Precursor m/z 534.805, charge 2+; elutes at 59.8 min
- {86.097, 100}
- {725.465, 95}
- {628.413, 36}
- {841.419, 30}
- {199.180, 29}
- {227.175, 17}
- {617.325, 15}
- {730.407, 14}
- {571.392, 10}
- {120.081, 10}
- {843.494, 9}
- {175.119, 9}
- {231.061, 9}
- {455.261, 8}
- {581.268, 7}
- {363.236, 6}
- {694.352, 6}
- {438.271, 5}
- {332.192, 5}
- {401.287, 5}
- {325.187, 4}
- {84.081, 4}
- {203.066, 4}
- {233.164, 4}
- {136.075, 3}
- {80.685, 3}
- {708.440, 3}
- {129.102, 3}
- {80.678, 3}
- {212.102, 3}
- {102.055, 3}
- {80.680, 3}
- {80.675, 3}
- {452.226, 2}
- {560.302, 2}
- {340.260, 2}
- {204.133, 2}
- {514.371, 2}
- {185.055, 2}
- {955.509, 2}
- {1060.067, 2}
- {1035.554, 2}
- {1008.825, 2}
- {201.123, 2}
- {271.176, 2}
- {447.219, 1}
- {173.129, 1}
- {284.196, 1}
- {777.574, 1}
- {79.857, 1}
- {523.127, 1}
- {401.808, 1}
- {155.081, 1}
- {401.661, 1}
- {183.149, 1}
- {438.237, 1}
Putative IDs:
- DDLPGGLIIR	99%
Modifications: none; Chemical formula: C47H81N13O15; Explained intensity: 59%; Bond coverage: 7 of 9; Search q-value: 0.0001; From protein: Laminin subunit alpha-1 (A0A5K4FDV5); Residues: 1529-1538; Precursor neutral mass: 1067.595 Da
Marked peaks: 175.12 -> y1; 401.29 -> y3; 514.37 -> y4; 571.39 -> y5; 628.41 -> y6; 725.47 -> y7; 363.24 -> y7(2+); 231.06 -> b2; 271.18 -> y2-NH3; 708.44 -> y7-NH3; 203.07 -> a2; 155.08 -> PG internal; 212.10 -> PGG internal; 284.20 -> GLI internal; 325.19 -> LPGG internal; 438.27 -> PGGLI internal; 86.10 -> immonium L/I
Probable second peptide in the scan: ILILGLDGAGK, charge 2, m/z 535.33; its peaks: 204.13 -> y2; 227.18 -> b2; 332.19 -> y4; 340.26 -> b3; 447.22 -> y5; 560.30 -> y6; 617.33 -> y7; 730.41 -> y8; 843.49 -> y9

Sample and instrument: Source organism: Schistosoma mansoni. Recorded for this sample: material: esophageal fragment of adult worm; time: adult, 45 days after mouse infection. Cleaved with trypsin. MS instrument: Q Exactive HF.